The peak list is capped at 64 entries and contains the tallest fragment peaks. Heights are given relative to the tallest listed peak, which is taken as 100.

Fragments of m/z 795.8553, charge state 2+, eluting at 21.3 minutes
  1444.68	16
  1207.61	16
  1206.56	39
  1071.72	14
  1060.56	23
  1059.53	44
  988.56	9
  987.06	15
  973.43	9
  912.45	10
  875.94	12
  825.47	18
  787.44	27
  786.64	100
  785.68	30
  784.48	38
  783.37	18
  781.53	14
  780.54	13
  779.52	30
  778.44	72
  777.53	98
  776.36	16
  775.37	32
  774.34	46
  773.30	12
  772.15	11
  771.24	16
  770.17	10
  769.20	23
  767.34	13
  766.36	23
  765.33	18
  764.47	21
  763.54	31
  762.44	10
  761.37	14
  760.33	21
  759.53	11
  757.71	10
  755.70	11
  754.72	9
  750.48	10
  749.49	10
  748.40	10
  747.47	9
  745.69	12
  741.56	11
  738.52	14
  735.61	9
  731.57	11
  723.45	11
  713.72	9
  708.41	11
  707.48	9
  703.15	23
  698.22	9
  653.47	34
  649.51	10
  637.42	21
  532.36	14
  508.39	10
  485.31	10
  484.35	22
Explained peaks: y4+ at 508.39; y5+ at 637.42; y6+ at 738.52; y7+ at 825.47; y9+ at 1059.53; y10+ at 1206.56; y11++ at 653.47; b5+ at 532.36; b7+ at 766.36; b13+ at 1444.68; b7-H2O+ at 748.40; precursor-H2O++ at 786.64; b7+ isotope at 767.34; y9+ isotope at 1060.56; y10+ isotope at 1207.61
Rank 1: ADVVM[+15.9949]SM[+15.9949]STEDFVK
Match confidence: 99%
Other possibilities: none
Molecular formula: C66H107N15O26S2
Calculated monoisotopic mass: 1589.6953 Da
Precursor mass error: +0.5 ppm
Matched intensity: 30%
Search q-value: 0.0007
Precursor neutral mass: 1589.696 Da

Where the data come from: The analysed material came from Equus caballus. Proteins were subjected to digestion with trypsin. Source instrument: Orbitrap Fusion. Fragment m/z values are accurate only to about 0.5.